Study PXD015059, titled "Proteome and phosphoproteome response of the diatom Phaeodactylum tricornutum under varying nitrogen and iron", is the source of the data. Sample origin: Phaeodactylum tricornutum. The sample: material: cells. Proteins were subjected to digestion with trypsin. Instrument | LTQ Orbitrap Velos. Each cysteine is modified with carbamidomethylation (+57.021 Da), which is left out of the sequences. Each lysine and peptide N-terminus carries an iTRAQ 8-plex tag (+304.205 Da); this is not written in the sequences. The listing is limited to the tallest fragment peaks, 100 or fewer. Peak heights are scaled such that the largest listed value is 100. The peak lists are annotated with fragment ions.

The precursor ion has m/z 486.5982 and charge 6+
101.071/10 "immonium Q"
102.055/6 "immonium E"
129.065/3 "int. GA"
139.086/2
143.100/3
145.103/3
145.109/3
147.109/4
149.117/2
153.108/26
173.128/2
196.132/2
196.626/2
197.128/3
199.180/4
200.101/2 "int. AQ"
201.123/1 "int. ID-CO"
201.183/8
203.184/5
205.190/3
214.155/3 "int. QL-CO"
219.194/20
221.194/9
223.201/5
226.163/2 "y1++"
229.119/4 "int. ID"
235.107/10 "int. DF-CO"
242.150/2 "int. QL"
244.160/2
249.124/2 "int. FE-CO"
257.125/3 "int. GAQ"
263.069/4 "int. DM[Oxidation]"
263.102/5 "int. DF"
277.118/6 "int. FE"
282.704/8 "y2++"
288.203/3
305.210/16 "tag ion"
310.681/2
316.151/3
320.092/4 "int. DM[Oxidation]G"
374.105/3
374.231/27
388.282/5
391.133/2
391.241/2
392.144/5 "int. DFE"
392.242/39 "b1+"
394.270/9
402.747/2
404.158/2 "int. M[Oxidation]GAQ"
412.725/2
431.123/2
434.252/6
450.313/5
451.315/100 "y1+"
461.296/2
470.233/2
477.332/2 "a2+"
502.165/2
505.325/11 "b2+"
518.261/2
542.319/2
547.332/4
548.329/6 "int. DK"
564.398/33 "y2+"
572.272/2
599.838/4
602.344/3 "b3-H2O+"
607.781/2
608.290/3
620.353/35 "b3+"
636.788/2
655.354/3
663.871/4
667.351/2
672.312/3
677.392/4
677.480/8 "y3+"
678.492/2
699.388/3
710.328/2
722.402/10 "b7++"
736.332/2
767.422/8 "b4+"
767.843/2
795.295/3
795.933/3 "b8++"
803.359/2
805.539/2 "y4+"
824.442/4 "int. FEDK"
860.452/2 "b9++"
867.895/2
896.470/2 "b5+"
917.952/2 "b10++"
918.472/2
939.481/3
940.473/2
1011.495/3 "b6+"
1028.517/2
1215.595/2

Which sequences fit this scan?
#1 SIDFEDKFEDM[Oxidation]GAQLIK	secure, 99%

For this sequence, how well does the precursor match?
A theoretical m/z of 486.6000 puts the error at -3.6 ppm.

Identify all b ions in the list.
b1, b2, b3, b4, b5, b6, b7, b8, b9 and b10.

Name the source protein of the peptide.
Mitochondria-targeted chaperonin (CPN60_1, B7FQ72), residues 83 to 99.